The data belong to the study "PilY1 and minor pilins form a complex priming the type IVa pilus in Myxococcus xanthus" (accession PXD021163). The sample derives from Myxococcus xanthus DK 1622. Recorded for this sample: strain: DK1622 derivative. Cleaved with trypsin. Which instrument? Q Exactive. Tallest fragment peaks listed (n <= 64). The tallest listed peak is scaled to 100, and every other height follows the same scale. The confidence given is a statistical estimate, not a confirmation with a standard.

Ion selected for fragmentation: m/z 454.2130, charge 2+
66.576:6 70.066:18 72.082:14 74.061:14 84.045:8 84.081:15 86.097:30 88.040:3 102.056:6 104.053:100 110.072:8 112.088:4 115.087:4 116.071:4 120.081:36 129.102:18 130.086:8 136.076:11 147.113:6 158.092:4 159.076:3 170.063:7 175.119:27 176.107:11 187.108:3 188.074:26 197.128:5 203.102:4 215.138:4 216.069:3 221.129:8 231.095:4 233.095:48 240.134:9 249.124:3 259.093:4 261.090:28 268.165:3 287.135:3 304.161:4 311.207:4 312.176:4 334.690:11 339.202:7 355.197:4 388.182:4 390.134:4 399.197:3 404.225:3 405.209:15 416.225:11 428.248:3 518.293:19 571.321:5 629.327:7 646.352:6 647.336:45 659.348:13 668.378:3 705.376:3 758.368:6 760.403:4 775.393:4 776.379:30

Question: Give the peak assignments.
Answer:
- y1+ +R, 175.119
- y2+ +E, 304.161
- y3+ +T, 405.209
- y4+ +L, 518.293
- y5+ +E, 647.336
- y6+ +E, 776.379
- b2+ +ME, 261.090
- b3+ +E, 390.134
- y1-NH3+, 158.092
- y2-NH3+, 287.135
- y3-NH3+, 388.182
- y5-H2O+, 629.327
- y6-H2O+, 758.368
- a2+, 233.095
- int. LT-H2O, 197.128
- int. TE-CO, 203.102
- int. LT, 215.138
- int. TE, 231.095
- int. EE, 259.093
- T immonium, 74.061
- E-H2O immonium, 84.045
- L/I immonium, 86.097
- E immonium, 102.056
- M immonium, 104.053
- R-NH3 immonium, 112.088

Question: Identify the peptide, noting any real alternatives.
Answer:
1. MEELTER	0.99

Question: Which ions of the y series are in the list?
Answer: y1, y2, y3, y4, y5 and y6.

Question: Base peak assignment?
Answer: You are looking at M immonium at m/z 104.053, which corresponds to the immonium ion of methionine.

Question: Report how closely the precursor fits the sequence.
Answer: The m/z calculates to 454.2131, so the error is -0.3 ppm.

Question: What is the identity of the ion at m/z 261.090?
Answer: It is b2+ at m/z 261.090: the first 2 residues (ME), charge 1+.